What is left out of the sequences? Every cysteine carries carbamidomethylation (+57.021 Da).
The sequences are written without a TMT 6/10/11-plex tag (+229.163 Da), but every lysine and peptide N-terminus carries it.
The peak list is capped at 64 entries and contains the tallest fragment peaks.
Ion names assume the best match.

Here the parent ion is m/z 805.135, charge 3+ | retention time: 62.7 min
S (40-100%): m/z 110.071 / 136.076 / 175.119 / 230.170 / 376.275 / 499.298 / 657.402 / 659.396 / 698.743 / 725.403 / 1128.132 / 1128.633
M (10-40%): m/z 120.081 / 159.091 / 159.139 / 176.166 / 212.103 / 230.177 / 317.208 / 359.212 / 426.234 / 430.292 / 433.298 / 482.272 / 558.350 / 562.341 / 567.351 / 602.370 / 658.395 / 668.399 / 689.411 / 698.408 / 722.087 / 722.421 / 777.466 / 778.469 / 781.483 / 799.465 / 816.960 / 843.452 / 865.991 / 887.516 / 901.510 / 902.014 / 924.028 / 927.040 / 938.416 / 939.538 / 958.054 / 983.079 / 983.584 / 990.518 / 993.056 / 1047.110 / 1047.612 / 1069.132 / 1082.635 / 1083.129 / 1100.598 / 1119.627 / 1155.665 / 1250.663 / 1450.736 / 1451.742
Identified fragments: y1 = 175.119, y4 = 499.298, y7 = 843.452, y9++ = 657.402, y12++ = 816.960, y14++ = 924.028, b1 = 317.208, b2 = 430.292, b3 = 567.351, b4 = 668.399, b5 = 781.483, b8 = 1100.598, b11++ = 865.991, b12++ = 901.510, b13++ = 958.054, y4-NH3 = 482.272, b10-NH3++ = 777.466, precursor-NH3+++ = 799.465, imm(H) = 110.071, imm(F) = 120.081, intact tag = 230.170, b12++ isotope = 902.014
Best match: SLHTLFGDKLCAIPNLR
Conf.: 90%
Explained intensity: 36% | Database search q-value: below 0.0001 | Protein match: Albumin (Alb, P07724) | Position in protein: 89-105 | Species: Mus musculus | Measured neutral mass: 2412.383 Da

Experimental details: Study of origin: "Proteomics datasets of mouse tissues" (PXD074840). Species sampled: Mus musculus. Sample conditions: strain: C57BL/6N; sex: male and female mixed in TMT set. For digestion, trypsin was used. MS/MS on Orbitrap Exploris 240, fragmentation by HCD.